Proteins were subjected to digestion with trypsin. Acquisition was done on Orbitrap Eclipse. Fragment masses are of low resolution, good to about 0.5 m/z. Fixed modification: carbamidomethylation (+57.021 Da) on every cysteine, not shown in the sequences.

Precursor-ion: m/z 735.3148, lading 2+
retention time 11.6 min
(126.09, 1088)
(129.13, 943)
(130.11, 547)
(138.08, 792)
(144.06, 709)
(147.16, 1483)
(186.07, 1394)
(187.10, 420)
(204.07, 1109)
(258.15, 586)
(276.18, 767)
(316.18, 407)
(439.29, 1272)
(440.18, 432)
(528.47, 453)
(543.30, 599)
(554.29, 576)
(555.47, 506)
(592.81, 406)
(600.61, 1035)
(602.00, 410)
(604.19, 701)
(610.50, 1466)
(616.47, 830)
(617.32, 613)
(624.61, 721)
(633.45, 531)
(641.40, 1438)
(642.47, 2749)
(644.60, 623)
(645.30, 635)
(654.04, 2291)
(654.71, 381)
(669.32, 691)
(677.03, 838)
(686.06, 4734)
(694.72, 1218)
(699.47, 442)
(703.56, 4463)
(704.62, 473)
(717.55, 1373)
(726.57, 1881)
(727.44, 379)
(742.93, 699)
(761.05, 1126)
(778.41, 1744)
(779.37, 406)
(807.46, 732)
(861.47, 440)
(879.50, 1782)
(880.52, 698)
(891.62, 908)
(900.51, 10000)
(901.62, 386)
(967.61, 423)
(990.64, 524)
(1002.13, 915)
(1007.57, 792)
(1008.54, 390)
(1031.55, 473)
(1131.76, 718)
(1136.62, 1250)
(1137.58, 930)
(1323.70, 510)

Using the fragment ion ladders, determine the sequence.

Precursor neutral mass is 1468.615 Da (m/z 735.3148, charge state 2+).

y series, C-terminal end first, starting from the mass of water plus a proton (19.018):
y1 147.16: +128.14 = K/Q
y2 276.18: +129.02 = E
y3 439.29: +163.11 = Y
y4 554.29: +115.00 = D
y5 641.40: +87.11 = S
y6 778.41: +137.01 = H
y7 879.50: +101.09 = T
y8 1007.57: +128.07 = K/Q
y9 1136.62: +129.05 = E
Last y ion to whole peptide (MH+): 333.00 = tentatively F + W, or M(+15.99) + W, order unknown

Series: b; read from: N-terminus; start: a proton (1.007):
b? 1031.55: +1030.54 = a gap, not read here
b? 1323.70: +292.15 = tentatively E + Y, order unknown
Last b -> MH+ - H2O (whole peptide): 127.91 = K/Q

The steps fix [333.00]E(K/Q)THSDYE(K/Q), where a mass stands for residues that they leave open.

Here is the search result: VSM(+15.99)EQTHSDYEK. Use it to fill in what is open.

VSM(+15.99) weighs 333.136, for the gap of 333.00.
Peptide mass: 1468.614 Da (calculated).

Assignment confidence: secure, 99%
Annotated peaks: {"147.16": "y1", "276.18": "y2", "439.29": "y3", "554.29": "y4", "641.40": "y5", "778.41": "y6", "879.50": "y7", "1007.57": "y8", "1136.62": "y9", "642.47": "y10(2+)", "686.06": "y11(2+)", "1031.55": "b9", "1323.70": "b11", "129.13": "y1-H2O", "258.15": "y2-H2O", "861.47": "y7-H2O", "677.03": "y11-H2O(2+)", "316.18": "b3-H2O", "726.57": "precursor-H2O(2+)", "440.18": "y3+i", "779.37": "y6+i", "880.52": "y7+i", "1008.54": "y8+i", "1137.58": "y9+i"}